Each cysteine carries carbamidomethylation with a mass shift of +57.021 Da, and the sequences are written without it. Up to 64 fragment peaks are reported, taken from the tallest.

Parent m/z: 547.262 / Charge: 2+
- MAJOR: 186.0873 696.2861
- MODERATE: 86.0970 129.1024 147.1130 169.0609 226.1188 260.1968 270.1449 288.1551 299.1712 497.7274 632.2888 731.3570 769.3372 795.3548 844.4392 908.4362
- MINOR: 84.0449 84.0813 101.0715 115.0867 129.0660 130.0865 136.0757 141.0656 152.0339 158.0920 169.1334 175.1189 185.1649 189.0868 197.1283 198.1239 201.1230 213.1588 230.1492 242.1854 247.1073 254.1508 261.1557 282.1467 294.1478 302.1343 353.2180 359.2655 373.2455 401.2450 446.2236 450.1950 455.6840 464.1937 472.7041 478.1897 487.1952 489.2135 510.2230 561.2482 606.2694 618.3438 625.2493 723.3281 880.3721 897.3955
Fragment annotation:
84.0449: immonium E-H2O
84.0813: immonium K-NH3
86.0970: immonium L/I
101.0715: immonium Q
129.1024: y1-H2O
130.0865: y1-NH3
147.1130: y1
158.0920: a2
169.0609: b2-NH3
185.1649: int LV-CO
186.0873: b2
213.1588: int LV
230.1492: y2-CH4SO
282.1467: b3-NH3
294.1478: y2
299.1712: b3
446.2236: y4-CH4SO
510.2230: y4
561.2482: y5-CH4SO
625.2493: y5
632.2888: y6-CH4SO
696.2861: y6
731.3570: y7-CH4SO
795.3548: y7
844.4392: y8-CH4SO
908.4362: y8
Ranked matches: {"GQLVADSEM(ox)K": "99%"}
Modifications: oxidation on M9
Molecular formula: C44H76N12O18S
Calculated mass: 1092.5121 Da
Share of listed intensity explained: 60%
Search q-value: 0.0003
Order taken from the database: G1-Q2, S7-E8

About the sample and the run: Sample organism: Segatella baroniae B14. The protease used was trypsin. Instrument = Q Exactive HF; fragmentation = HCD.